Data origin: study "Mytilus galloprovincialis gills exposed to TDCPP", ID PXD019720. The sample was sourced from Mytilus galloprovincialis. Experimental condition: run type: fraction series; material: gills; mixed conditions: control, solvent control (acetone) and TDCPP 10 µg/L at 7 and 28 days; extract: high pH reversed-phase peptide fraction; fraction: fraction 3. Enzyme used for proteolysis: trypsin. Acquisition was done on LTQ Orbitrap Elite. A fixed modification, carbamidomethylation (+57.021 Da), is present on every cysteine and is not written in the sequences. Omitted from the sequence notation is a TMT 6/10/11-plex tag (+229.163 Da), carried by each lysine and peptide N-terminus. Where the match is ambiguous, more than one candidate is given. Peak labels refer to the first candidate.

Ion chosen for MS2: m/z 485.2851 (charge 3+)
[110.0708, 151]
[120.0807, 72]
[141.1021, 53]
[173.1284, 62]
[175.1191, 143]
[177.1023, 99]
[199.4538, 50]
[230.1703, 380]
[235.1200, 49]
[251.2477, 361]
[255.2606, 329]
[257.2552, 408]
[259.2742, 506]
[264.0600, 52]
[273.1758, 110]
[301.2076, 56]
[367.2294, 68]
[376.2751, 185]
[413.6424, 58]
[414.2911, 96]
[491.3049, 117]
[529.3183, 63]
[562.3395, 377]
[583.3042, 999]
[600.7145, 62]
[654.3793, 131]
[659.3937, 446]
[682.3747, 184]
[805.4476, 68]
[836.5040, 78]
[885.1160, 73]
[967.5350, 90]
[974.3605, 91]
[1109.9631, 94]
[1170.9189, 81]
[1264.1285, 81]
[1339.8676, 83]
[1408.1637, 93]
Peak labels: 376.2751 -> y(1) +K, 491.3049 -> y(2) +D, 562.3395 -> y(3) +A, 659.3937 -> y(4) +P, 367.2294 -> b(1) +H, 583.3042 -> b(3) +TD, 682.3747 -> b(4) +V, 654.3793 -> a(4), 110.0708 -> imm(H), 230.1703 -> whole tag
Likeliest peptide: HTDVIPADK (confidence 99%)
Theoretical neutral mass: 1452.8342 Da; Precursor mass error: -0.5 ppm; Matched intensity: 47%; Bonds covered: 7 of 8; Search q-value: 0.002; Species: Mytilus galloprovincialis; Observed mass: 1452.833 Da; Residues whose order the peaks leave open: T2-D3